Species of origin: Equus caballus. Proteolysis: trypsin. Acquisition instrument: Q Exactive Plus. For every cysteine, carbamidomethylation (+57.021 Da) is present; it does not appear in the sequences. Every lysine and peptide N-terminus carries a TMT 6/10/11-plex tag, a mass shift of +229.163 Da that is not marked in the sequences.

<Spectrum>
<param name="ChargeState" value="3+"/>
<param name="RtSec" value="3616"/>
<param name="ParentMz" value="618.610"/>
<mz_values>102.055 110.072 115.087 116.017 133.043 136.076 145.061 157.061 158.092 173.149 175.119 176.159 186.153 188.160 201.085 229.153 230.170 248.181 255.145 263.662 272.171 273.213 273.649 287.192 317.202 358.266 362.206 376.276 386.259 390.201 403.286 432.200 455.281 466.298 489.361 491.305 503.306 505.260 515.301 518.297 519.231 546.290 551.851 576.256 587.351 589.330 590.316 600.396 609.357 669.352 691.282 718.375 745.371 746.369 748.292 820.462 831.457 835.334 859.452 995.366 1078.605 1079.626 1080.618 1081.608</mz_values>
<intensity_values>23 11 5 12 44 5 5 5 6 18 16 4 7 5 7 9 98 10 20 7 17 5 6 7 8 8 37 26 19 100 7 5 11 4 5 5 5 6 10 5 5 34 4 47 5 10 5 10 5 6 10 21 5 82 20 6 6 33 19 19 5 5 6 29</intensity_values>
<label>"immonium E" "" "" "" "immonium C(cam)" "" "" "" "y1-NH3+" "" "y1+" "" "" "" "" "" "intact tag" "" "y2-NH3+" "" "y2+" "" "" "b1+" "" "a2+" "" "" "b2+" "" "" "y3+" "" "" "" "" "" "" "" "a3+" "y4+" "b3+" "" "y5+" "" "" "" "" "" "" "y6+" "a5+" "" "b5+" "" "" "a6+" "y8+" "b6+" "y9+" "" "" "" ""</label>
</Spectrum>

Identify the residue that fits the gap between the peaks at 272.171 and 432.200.
Measured gap 160.029 versus residue mass 160.031: a match to cysteine (C) with carbamidomethylation.

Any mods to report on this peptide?
No, none.

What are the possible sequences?
GVCAELCSGDGSCPR
Posterior probability: 0.99

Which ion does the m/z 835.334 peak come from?
m/z 835.334 is identified as y8+, representing the last 8 residues (SGDGSCPR), charge 1+.

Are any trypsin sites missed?
Count: 0.

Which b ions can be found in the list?
b1, b2, b3, b5 and b6.